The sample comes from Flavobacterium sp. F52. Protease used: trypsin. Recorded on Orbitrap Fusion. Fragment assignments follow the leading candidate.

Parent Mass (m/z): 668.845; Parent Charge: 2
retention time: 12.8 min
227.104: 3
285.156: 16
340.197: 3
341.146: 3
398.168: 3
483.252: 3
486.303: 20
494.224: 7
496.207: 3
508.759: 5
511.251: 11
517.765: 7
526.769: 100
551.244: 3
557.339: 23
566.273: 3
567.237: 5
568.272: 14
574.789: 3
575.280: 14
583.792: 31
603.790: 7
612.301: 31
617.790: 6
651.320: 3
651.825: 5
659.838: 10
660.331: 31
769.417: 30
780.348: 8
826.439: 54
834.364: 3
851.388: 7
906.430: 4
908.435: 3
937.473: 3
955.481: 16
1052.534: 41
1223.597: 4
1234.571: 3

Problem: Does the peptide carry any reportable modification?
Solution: No modification to report.

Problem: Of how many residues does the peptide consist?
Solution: Residue count: 13.

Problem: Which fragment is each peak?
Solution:
- 486.303: y4
- 557.339: y5
- 769.417: y7
- 826.439: y8
- 955.481: y9
- 1052.534: y10
- 526.769: y10++
- 583.792: y11++
- 1223.597: y12
- 612.301: y12++
- 285.156: b3
- 511.251: b5
- 568.272: b6
- 780.348: b8
- 851.388: b9
- 937.473: y9-H2O
- 517.765: y10-H2O++
- 574.789: y11-H2O++
- 575.280: y11-NH3++
- 603.790: y12-NH3++
- 494.224: b5-NH3
- 551.244: b6-NH3
- 834.364: b9-NH3
- 483.252: a5
- 659.838: p-H2O++
- 660.331: p-NH3++
- 227.104: internal PE
- 340.197: internal PNK
- 341.146: internal NPE
- 398.168: internal GNPE
- 567.237: internal PEGPDA

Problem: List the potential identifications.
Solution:
1. IGNPEGPDAPNKK [0.99]